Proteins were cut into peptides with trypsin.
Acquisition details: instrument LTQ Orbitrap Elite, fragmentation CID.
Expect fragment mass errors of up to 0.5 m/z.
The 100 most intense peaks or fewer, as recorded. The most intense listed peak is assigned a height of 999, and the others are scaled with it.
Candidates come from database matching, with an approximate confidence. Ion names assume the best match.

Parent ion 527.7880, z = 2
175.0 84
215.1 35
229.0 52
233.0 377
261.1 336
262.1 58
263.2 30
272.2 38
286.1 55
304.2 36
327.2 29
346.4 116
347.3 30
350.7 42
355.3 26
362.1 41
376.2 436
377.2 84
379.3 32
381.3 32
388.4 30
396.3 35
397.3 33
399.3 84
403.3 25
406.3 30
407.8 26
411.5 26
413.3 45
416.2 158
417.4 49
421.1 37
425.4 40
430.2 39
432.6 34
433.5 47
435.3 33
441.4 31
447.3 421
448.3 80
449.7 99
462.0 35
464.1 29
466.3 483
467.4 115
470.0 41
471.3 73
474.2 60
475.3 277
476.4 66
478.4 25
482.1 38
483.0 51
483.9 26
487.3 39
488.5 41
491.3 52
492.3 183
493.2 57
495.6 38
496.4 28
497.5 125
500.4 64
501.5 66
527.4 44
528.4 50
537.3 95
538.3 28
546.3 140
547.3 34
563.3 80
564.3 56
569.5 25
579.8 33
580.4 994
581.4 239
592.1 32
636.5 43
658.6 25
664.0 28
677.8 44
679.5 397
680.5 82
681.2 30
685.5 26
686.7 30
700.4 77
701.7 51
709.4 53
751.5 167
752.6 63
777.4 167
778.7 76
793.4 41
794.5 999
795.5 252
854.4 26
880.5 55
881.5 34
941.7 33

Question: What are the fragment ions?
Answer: y1 +R = 175.0 | y2 +K[Carbamyl] = 346.4 | y4 +AY = 580.4 | y5 +V = 679.5 | y6 +D = 794.5 | b2 +LF = 261.1 | b3 +D = 376.2 | b4 +V = 475.3 | b5 +A = 546.3 | b6 +Y = 709.4 | b7 +K[Carbamyl] = 880.5 | y3-H2O = 491.3 | y3-NH3 = 492.3 | y4-NH3 = 563.3 | y6-NH3 = 777.4 | a2 = 233.0 | b3 13C = 377.2 | b4 13C = 476.4 | y3-NH3 13C = 493.2 | b5 13C = 547.3 | y4 13C = 581.4 | y5 13C = 680.5 | y6 13C = 795.5 | b7 13C = 881.5

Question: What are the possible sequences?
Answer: LFDVAYK[Carbamyl]R
Estimated confidence: 90%

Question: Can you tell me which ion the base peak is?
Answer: The peak at m/z 794.5 comes from y6, that is, the last 6 residues (DVAYKR), charge 1+.

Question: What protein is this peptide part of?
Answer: 4-coumarate--CoA ligase (A0A3B6MRH3, Triticum aestivum), residues 411 to 418 (other genes whose proteins hold it: 2).

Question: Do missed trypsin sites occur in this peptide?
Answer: The peptide contains none.